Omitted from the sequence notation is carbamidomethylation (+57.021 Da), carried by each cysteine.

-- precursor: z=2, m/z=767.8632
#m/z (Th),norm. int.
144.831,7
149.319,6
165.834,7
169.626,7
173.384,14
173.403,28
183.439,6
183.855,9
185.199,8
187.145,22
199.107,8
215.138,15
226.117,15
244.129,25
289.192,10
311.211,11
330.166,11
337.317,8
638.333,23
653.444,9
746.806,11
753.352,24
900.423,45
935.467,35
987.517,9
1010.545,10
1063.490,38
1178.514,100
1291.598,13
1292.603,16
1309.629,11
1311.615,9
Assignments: 638.333 y(5); 753.352 y(6); 900.423 y(7); 1063.490 y(8); 1178.514 y(9); 1291.598 y(10); 244.129 b(3); 226.117 b(3)-H2O; 187.145 internal TI-CO; 215.138 internal TI; 330.166 internal TID; 1292.603 y(10) M+1
Proposed peptide: AATIDYFDQFSTR
Match probability: 99%
Mass error: +1.2 ppm | Bond coverage: 6 of 12 | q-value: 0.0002 | Protein match: Long-chain-fatty-acid--CoA ligase (lcfB1, A0A0D8FUR8) | Location: 40-52 | Observed mass: 1533.712 Da | Peptide ends: one end was not made by the enzyme | Residues whose order the peaks leave open: A1-T3, Q9-R13

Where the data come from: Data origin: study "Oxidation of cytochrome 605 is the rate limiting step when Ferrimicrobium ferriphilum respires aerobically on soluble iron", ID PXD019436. Taxonomy: Ferrimicrobium acidiphilum DSM 19497. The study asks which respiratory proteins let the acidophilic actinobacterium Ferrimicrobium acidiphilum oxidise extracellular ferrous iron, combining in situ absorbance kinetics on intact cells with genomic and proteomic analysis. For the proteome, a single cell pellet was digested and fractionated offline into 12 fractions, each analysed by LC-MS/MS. Recorded for this sample: run type: fraction series; strain: DSM 19497; material: cells; fraction: basic reverse phase fraction 10. Protease: trypsin. The mass spectrometer used was Orbitrap Fusion, with HCD as the fragmentation method.